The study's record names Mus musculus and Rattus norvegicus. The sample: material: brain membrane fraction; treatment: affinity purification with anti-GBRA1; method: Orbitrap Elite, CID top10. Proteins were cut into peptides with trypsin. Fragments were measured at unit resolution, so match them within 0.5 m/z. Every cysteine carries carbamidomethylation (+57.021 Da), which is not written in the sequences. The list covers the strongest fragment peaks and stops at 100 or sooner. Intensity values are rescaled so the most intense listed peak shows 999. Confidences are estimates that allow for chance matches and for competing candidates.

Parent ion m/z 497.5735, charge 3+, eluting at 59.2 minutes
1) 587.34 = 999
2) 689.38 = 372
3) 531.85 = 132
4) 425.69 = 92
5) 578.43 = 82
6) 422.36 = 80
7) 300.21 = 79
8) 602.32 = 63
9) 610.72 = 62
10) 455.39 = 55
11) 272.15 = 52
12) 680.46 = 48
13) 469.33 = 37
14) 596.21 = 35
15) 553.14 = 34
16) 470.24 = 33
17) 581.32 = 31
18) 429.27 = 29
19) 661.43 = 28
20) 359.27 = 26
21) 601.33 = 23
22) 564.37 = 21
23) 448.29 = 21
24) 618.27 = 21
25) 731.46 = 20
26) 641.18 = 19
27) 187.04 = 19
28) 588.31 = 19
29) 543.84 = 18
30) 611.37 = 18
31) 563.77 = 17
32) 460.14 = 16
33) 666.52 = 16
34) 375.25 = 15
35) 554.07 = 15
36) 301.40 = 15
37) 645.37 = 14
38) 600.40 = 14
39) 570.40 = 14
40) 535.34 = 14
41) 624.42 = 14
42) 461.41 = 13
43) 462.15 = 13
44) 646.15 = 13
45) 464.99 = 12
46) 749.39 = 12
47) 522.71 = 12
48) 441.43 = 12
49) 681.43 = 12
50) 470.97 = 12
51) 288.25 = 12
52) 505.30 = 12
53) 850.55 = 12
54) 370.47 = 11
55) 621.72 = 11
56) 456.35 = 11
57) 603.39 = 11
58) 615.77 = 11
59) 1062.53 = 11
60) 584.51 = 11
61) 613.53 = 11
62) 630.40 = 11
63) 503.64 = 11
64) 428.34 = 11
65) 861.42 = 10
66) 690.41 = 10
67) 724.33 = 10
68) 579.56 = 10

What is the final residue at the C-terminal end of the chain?
Residue: lysine (K).

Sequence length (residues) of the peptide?
Residue count: 12.

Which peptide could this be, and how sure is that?
* IWT[+27.9949]PDTFFHNGK: 90%

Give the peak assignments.
272.15,a2
425.69,y7++
429.27,b3
455.39,y4
456.35,y4 iso1
531.85,y9++
578.43,b9-H2O++
587.34,b9++
596.21,y10++
602.32,y5
603.39,y5 iso1
680.46,y11-H2O++
689.38,y11++

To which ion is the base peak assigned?
The signal at m/z 587.34 is annotated b9++: the first 9 residues (IWTPDTFFH), charge 2+.

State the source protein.
Gamma-aminobutyric acid receptor subunit alpha-1 (Gabra1, P62812, Mus musculus), residues 120 to 131 (shared; other genes: 7).

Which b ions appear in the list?
b3 and b9.

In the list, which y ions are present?
y4, y5, y7, y9, y10 and y11.